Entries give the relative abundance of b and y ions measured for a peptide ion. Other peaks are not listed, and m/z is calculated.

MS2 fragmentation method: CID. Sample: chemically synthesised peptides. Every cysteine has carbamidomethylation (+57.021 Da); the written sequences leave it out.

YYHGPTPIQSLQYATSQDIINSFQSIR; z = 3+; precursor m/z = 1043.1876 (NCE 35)
375.235 17 y3
426.222 1 y7(2+)
464.193 3 b3
482.764 2 y8(2+)
503.294 17 y4
521.214 3 b4
572.775 2 b10(2+)
629.317 2 b11(2+)
650.362 20 y5
693.346 4 b12(2+)
704.365 1 y12(2+)
719.315 8 b6
737.394 36 y6
754.889 5 y13(2+)
774.878 11 b13(2+)
790.407 3 y14(2+)
810.396 14 b14(2+)
816.367 2 b7
851.437 100 y7
860.920 10 b15(2+)
871.939 3 y15(2+)
904.436 12 b16(2+)
929.452 10 b8
935.968 5 y16(2+)
964.521 69 y8
968.465 26 b17(2+)
992.510 4 y17(2+)
1025.979 39 b18(2+)
1057.510 9 b9
1077.605 25 y9
1082.521 47 b19(2+)
1139.063 64 b20(2+)
1144.542 4 b10
1156.598 2 y20(2+)
1192.632 36 y10
1196.084 40 b21(2+)
1205.124 5 y21(2+)
1239.600 28 b22(2+)
1255.648 4 y22(2+)
1257.626 8 b11
1304.174 17 y23(2+)
1313.135 20 b23(2+)
1320.691 20 y11
1332.685 5 y24(2+)
1377.164 44 b24(2+)
1385.685 13 b12
1401.214 2 y25(2+)
1407.723 19 y12
1420.680 17 b25(2+)
1477.222 38 b26(2+)
1508.770 14 y13
1548.748 6 b13
1579.807 7 y14
1619.785 6 b14
1720.833 4 b15
1742.871 2 y15

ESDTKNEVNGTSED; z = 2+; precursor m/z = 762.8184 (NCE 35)
217.082 6 b2
263.087 6 y2
332.109 8 b3
350.119 25 y3
433.157 8 b4
451.167 7 y4
508.189 25 y5
509.228 6 b9(2+)
561.251 7 b5
588.262 13 b11(2+)
597.268 7 y11(2+)
622.231 100 y6
631.778 2 b12(2+)
654.781 3 y12(2+)
675.294 4 b6
696.300 39 b13(2+)
698.297 3 y13(2+)
721.300 30 y7
804.337 18 b7
850.342 6 y8
903.405 76 b8
964.385 18 y9
1017.448 33 b9
1074.470 9 b10
1092.480 10 y10
1175.517 32 b11
1193.528 7 y11
1262.550 11 b12
1308.555 3 y12

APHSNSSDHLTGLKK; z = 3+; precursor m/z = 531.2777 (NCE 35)
398.665 50 b8(2+)
467.194 20 b9(2+)
546.361 30 y5
643.839 40 y12(2+)
659.445 50 y6
712.368 100 y13(2+)
723.360 50 b14(2+)
796.322 20 b8

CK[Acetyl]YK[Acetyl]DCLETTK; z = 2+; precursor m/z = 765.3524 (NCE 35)
248.160 5 y2
296.171 1 y5(2+)
331.143 34 b2
349.208 26 y3
433.700 1 y7(2+)
478.251 21 y4
494.207 41 b3
518.753 2 y8(2+)
526.731 1 b7(2+)
591.335 12 y5
600.284 8 y9(2+)
641.776 1 b9(2+)
664.312 25 b4
685.337 9 y10(2+)
751.365 33 y6
779.339 15 b5
866.392 79 y7
939.370 5 b6
1036.498 59 y8
1052.454 9 b7
1181.497 21 b8
1199.561 100 y9
1282.544 6 b9
1383.592 3 b10

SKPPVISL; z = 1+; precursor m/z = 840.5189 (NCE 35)
509.308 2 b5
528.339 2 y5
622.392 9 b6
625.392 100 y6
709.424 4 b7